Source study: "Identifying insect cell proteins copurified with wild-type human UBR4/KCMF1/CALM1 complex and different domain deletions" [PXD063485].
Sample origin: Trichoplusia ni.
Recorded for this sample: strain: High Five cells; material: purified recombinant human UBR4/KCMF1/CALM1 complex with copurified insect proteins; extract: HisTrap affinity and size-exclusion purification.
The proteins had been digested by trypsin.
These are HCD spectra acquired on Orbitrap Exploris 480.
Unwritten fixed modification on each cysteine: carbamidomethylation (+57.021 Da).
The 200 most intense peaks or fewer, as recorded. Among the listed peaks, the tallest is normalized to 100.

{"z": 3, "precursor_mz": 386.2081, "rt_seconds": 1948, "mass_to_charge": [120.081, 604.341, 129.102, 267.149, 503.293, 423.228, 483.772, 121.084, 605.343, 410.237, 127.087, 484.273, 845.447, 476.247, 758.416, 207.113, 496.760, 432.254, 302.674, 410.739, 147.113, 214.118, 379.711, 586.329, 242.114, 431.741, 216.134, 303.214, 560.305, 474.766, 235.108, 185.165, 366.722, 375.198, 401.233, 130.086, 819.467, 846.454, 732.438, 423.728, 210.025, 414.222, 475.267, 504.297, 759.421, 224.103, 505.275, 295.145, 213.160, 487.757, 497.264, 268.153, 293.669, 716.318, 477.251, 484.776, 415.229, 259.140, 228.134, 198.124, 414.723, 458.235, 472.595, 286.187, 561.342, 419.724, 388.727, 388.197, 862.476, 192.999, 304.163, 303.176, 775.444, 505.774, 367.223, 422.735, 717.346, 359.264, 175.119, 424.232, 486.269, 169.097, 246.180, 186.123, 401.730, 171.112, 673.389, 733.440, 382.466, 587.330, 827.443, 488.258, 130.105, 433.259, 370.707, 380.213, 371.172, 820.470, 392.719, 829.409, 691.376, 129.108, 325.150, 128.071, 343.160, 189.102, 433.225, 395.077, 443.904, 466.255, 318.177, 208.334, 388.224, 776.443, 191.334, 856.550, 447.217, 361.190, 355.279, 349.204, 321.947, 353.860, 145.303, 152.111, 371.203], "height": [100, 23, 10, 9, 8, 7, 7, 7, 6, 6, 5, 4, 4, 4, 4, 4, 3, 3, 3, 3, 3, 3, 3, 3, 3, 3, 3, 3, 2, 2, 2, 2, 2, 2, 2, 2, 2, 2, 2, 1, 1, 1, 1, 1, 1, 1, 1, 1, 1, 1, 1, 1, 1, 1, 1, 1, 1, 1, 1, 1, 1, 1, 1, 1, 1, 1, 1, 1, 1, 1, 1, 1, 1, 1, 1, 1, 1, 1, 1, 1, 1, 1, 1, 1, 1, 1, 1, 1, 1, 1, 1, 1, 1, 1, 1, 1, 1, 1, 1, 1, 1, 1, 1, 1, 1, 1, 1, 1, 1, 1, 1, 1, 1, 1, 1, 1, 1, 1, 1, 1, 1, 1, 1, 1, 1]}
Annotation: -
Potential peptides: no confident match